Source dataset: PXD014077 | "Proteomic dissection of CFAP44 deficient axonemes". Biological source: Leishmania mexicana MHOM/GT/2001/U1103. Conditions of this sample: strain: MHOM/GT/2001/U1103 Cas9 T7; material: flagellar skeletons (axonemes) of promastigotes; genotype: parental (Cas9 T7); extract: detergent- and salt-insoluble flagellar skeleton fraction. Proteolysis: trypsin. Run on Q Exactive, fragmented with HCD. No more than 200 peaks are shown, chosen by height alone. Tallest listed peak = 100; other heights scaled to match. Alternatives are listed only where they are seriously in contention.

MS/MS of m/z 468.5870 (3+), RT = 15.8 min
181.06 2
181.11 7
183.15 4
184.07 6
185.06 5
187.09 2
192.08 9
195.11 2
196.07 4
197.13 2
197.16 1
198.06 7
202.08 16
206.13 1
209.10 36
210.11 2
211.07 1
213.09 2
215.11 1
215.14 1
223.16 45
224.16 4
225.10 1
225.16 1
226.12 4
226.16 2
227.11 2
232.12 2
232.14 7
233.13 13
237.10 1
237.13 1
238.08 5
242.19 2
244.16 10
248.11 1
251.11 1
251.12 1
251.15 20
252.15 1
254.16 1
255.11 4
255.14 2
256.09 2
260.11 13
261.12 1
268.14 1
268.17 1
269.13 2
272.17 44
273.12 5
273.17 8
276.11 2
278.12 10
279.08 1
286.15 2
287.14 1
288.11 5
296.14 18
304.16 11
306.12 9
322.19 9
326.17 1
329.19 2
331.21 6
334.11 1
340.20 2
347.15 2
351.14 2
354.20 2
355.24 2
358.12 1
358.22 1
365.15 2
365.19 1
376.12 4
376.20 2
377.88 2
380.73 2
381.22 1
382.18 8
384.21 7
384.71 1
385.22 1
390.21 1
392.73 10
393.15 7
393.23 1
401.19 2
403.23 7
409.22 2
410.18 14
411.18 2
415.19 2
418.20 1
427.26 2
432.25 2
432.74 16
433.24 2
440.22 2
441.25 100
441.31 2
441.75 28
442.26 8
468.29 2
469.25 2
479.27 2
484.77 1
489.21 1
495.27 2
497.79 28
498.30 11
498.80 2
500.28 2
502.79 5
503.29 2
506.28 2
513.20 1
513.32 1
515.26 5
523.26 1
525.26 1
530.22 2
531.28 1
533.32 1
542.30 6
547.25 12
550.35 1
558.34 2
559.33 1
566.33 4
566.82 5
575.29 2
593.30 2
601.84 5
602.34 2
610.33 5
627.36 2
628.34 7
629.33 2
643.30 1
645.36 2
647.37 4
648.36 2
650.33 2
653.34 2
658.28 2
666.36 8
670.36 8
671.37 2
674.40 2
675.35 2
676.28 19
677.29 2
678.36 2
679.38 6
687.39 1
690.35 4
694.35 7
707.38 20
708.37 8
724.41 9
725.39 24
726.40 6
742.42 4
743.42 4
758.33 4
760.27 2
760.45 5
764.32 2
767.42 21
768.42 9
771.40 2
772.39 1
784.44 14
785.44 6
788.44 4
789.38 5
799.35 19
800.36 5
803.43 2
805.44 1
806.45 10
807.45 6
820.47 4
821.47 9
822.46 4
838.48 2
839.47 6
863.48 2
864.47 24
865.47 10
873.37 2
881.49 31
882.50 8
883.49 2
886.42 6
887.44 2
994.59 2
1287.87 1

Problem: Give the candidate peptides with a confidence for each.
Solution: NSAHIPPQRVER
Confidence: near certain, 99%

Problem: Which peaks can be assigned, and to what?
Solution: y(2) 304.16; y(3) 403.23; y(4) 559.33; y(5) 687.39; y(6) 784.44; y(6)++ 392.73; y(7) 881.49; y(7)++ 441.25; y(8) 994.59; y(8)++ 497.79; y(9)++ 566.33; y(9)+++ 377.88; y(10)++ 601.84; y(11)++ 645.36; b(2) 202.08; b(3) 273.12; b(4) 410.18; b(5) 523.26; y(2)-H2O 286.15; y(2)-NH3 287.14; y(3)-H2O 385.22; y(4)-NH3 542.30; y(5)-NH3 670.36; y(6)-NH3 767.42; y(6)-NH3++ 384.21; y(7)-H2O 863.48; y(7)-NH3 864.47; y(7)-H2O++ 432.25; y(7)-NH3++ 432.74; b(2)-H2O 184.07; b(2)-NH3 185.06; b(3)-H2O 255.11; b(3)-NH3 256.09; b(4)-NH3 393.15; a(5) 495.27; int. SAH-H2O 278.12; int. SAH 296.14; int. AHI 322.19; int. SAHI 409.22; int. PQRVE 610.33; int. PPQRVE 707.38; y(6)-NH3++ isotope 384.71; y(6)++ isotope 393.23; b(4) isotope 411.18; y(7)-NH3++ isotope 433.24; y(7)++ isotope 441.75; y(7)++ 2nd isotope 442.26; y(8)++ isotope 498.30; y(8)++ 2nd isotope 498.80; y(10)++ isotope 602.34; y(5)-NH3 isotope 671.37; y(6)-NH3 isotope 768.42; y(6) isotope 785.44; y(7)-NH3 isotope 865.47; y(7) isotope 882.50; y(7) 2nd isotope 883.49